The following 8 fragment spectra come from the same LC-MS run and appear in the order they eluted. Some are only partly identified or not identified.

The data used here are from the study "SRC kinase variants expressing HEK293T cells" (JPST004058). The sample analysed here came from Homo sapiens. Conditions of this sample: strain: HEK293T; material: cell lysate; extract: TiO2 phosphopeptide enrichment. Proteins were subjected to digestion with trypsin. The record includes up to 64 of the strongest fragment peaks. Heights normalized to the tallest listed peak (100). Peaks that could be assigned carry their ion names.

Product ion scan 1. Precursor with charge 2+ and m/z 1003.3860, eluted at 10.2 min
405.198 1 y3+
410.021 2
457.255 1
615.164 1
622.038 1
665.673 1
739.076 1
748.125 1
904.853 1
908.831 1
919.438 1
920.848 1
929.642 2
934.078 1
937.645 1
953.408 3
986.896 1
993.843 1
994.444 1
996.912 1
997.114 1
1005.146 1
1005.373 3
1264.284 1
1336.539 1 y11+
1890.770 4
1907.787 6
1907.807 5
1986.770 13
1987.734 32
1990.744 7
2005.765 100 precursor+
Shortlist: {"QKMDS(+79.97)DEDEKEGEEEK": 0.60, "other": 0.40}
Measured neutral mass: 2004.757 Da

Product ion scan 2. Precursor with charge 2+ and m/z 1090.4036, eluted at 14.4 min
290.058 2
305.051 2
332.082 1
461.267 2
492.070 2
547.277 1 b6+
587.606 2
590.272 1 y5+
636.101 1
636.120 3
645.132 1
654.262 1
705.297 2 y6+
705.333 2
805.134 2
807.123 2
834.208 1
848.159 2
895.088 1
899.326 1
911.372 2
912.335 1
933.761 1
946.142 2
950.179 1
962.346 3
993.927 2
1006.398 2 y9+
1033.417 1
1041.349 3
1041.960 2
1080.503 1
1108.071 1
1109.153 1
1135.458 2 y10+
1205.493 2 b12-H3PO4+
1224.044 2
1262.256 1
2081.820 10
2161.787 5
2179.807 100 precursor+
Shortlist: {"TGVTSTSDS(+79.97)EEEGDDQEGEK": 0.40, "TGVTSTS(+79.97)DSEEEGDDQEGEK": 0.40, "other": 0.20}
Measured neutral mass: 2178.793 Da

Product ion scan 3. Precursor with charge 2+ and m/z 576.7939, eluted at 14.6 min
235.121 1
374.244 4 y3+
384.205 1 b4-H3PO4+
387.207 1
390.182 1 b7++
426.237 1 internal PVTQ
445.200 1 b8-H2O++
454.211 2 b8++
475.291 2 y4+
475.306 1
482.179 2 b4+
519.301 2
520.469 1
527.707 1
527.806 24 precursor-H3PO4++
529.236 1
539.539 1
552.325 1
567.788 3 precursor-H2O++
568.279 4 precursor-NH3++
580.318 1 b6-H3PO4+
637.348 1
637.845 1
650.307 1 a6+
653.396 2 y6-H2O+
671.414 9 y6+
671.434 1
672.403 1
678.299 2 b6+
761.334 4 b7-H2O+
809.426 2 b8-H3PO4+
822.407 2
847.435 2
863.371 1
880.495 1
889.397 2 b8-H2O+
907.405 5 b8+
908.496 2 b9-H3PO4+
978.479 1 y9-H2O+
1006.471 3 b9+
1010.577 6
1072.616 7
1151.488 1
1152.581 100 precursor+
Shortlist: {"RGTS(+79.97)PVTQVK": 0.85, "RGT(+79.97)SPVTQVK": 0.10}
Mods: phosphorylation on S4 | Calculated monoisotopic mass: 1151.5700 Da | Error: +2.8 ppm | Measured neutral mass: 1151.573 Da | Residues the ladder does not order: R1-S4, P5-V6

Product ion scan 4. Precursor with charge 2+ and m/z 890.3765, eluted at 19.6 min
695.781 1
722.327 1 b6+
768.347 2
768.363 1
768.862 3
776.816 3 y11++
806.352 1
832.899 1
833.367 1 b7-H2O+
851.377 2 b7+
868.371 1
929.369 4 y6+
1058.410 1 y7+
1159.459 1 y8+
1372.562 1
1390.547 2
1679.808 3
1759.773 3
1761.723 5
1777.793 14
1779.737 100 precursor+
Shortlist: {"VQYTETEPY(+79.97)HNYR": 0.65, "VQYTETEPYHNY(+79.97)R": 0.25}
Measured neutral mass: 1778.738 Da

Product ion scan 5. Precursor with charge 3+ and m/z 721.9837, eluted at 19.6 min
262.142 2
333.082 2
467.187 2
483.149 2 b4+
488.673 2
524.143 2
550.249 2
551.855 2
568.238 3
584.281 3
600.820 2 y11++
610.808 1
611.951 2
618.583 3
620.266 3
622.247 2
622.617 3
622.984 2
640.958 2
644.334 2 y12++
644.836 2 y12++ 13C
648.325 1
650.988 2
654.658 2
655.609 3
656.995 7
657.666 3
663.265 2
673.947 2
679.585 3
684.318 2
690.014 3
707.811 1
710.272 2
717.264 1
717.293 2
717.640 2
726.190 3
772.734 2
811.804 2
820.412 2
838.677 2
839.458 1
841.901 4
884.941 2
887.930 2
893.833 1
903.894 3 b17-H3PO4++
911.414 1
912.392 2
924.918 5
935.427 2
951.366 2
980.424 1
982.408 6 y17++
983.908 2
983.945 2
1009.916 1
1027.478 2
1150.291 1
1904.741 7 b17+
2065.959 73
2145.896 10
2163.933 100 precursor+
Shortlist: {"TVS(+79.97)DNS(+79.97)LSNSRGEGKPDLK": 0.45, "TVS(+79.97)DNSLS(+79.97)NSRGEGKPDLK": 0.35, "other": 0.20}
Measured neutral mass: 2162.929 Da

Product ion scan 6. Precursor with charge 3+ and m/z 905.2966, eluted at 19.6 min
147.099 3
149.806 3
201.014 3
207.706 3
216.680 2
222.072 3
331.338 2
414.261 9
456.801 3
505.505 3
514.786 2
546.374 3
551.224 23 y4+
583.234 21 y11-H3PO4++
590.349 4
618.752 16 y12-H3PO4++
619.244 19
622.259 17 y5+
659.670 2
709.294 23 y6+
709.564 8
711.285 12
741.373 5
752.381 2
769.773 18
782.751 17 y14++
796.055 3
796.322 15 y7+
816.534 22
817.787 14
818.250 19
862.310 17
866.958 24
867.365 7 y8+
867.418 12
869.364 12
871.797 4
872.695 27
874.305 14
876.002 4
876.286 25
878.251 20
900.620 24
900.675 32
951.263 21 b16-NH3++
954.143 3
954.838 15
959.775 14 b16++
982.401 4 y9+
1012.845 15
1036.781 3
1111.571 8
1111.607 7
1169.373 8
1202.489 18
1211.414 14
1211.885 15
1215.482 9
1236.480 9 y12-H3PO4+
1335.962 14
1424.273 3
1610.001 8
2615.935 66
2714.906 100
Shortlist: {"YES(+79.97)YGMHSDDDANS(+79.97)DASSAC(+57.02)SER": 0.40, "YESY(+79.97)GMHSDDDANS(+79.97)DASSAC(+57.02)SER": 0.25, "YESYGMHS(+79.97)DDDANS(+79.97)DASSAC(+57.02)SER": 0.15, "other": 0.20}
Measured neutral mass: 2712.868 Da

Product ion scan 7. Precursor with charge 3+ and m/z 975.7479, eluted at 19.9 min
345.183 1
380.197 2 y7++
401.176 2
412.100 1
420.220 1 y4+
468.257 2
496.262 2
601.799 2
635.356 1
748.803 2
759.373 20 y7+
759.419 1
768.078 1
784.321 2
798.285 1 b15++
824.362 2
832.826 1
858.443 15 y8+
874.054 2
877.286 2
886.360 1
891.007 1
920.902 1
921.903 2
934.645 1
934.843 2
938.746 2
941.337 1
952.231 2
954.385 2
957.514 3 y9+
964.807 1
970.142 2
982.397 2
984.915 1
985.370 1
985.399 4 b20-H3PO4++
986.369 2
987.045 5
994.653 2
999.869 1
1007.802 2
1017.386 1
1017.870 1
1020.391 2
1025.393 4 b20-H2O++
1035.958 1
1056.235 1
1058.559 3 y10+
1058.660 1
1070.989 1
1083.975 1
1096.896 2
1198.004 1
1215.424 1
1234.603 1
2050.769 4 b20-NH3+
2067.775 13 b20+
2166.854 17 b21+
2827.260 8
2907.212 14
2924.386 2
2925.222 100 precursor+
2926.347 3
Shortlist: {"S(+79.97)PS(+79.97)PGPNHTSNSSNASNATVVPQNSSAR": 0.10, "S(+79.97)PSPGPNHTSNSS(+79.97)NASNATVVPQNSSAR": 0.10, "S(+79.97)PSPGPNHTSNS(+79.97)SNASNATVVPQNSSAR": 0.05, "S(+79.97)PSPGPNHTSNSSNAS(+79.97)NATVVPQNSSAR": 0.05, "other": 0.70}
Measured neutral mass: 2924.222 Da

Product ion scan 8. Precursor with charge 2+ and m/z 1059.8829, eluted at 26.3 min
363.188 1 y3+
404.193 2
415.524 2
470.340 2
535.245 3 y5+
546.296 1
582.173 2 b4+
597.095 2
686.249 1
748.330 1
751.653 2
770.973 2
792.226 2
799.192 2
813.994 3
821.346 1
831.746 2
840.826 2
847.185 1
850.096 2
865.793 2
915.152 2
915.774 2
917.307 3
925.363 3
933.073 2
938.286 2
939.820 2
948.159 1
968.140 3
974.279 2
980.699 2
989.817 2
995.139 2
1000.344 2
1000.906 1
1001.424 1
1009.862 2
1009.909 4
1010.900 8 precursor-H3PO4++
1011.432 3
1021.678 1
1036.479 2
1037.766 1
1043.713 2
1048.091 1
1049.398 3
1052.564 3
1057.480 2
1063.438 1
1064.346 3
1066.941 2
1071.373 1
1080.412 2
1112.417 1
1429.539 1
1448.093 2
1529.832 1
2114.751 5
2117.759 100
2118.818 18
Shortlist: {"NNWS(+79.97)FDHEEESEGDTDK": 0.45, "NNWSFDHEEES(+79.97)EGDTDK": 0.15, "other": 0.40}
Measured neutral mass: 2117.751 Da